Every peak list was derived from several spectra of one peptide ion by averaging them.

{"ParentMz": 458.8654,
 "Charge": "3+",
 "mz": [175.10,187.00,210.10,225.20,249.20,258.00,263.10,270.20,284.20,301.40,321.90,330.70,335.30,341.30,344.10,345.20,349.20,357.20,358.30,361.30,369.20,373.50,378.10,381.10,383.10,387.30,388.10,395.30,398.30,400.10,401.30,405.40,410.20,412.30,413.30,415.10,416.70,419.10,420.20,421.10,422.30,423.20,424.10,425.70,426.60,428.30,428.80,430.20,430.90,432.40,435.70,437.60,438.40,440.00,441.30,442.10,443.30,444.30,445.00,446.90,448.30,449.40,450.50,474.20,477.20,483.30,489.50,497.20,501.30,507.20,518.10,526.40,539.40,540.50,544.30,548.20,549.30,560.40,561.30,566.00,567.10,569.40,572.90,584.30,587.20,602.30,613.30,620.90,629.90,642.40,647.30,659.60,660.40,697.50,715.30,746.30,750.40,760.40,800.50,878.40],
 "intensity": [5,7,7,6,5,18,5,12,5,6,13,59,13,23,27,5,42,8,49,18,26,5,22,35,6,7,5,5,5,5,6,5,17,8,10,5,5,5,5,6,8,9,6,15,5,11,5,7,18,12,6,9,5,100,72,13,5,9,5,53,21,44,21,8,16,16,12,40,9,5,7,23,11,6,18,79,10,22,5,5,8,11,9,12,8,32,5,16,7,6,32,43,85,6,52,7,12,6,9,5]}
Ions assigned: 175.10 y1 +R, 584.30 y4 +DMY, 715.30 y5 +M, 358.30 y5^2, 878.40 y6 +Y, 440.00 y6^2, 483.30 y7^2 +S, 225.20 b2 +E(-18.01)I, 410.20 b4 +QG, 497.20 b5 +S, 660.40 b6 +Y, 330.70 b6^2, 321.90 b6-18^2
Putative peptide: E(-18.01)IQGSYMDMYR
How sure: probable, 95%
Close rivals: none found
PTMs: cyclisation to pyroglutamate on E1; Explained intensity: 28%; Bond coverage: 6 of 10; Protein: Nedd4 binding protein 3 (N4bp3, Q3LUD3); Residues whose order the peaks leave open: E1-I2, Q3-G4, D8-Y10

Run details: Species of origin: Rattus norvegicus. Precursor fragmentation: CID. Fragment m/z values are accurate only to about 0.5.